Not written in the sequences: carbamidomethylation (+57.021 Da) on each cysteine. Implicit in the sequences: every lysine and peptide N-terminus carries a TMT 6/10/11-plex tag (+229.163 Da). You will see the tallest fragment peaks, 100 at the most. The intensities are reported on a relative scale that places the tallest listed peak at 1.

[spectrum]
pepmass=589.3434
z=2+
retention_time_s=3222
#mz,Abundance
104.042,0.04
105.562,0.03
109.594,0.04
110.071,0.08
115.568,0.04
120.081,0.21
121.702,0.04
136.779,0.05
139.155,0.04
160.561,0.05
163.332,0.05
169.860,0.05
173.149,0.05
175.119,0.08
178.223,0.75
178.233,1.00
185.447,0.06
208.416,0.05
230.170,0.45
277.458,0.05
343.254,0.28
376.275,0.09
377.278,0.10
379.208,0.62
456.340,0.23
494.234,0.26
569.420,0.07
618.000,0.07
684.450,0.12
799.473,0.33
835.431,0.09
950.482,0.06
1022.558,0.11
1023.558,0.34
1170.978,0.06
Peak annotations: 175.12 y1 +R, 379.21 y3 +FG, 494.23 y4 +D, 835.43 y7 +LIN[+0.9840], 343.25 b1 +L, 456.34 b2 +L, 569.42 b3 +I, 684.45 b4 +N[+0.9840], 799.47 b5 +D, 120.08 imm F, 230.17 whole tag
Best candidate: LLIN[+0.9840]DFGR (99%)
Modifications: deamidation on N4 | Molecular formula: C51[13C]4H89N12[15N]O15 | Calculated monoisotopic mass: 1176.6706 Da | Precursor mass error: +1.4 ppm | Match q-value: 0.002

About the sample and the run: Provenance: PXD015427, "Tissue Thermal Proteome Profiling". The origin of the sample is Rattus norvegicus. Proteolysis: trypsin. Instrument: Q Exactive; fragmentation: HCD.